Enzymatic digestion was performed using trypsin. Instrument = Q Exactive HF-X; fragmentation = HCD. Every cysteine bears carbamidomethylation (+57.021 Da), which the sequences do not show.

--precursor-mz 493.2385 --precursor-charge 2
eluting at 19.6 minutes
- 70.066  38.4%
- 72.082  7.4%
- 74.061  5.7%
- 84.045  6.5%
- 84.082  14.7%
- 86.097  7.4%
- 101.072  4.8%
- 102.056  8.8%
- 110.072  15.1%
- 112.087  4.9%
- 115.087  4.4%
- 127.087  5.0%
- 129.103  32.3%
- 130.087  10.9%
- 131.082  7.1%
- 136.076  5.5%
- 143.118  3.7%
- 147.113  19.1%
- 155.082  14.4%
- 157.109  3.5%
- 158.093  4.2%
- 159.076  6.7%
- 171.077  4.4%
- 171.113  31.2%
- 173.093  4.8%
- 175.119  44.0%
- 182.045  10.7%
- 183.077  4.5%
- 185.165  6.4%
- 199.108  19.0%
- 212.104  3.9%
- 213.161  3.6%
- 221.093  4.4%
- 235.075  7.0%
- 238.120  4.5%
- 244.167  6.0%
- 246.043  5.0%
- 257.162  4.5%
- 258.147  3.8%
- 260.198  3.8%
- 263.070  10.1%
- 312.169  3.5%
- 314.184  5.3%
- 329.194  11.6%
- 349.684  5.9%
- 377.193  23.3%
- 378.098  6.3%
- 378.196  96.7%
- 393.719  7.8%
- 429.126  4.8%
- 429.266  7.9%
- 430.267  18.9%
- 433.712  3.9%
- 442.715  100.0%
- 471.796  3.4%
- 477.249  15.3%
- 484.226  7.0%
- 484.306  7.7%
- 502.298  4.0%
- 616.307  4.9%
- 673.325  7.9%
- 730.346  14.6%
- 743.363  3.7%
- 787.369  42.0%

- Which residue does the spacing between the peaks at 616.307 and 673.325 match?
  The distance between the peaks is 57.018, which fits the residue mass of glycine (G), 57.021.

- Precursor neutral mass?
  M = (m/z − 1.00728) × 2 = 984.462 Da.

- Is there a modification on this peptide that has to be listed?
  Negative.

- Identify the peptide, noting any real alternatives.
  TPGGGGETPGR, 99%

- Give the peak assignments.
  y10++ 442.715
y1+ 175.119
y9+ 787.369
Imm-P 70.066
a2+ 171.113
b2+ 199.108
y8+ 730.346
int(PG) 155.082
y3+ 329.194
Imm-E 102.056
y7+ 673.325
Imm-E-H2O 84.045
a1+ 74.061
int(PG-CO) 127.087
y6+ 616.307
Imm-R-NH3 112.087
b3-H2O+ 238.120
y1-NH3+ 158.093
int(PGG) 212.104
y10-H2O++ 433.712
y3-NH3+ 312.169
y1-H2O+ 157.109

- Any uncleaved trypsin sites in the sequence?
  Missed sites: 0.

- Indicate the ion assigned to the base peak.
  m/z 442.715: y10++, the last 10 residues (PGGGGETPGR), charge 2+.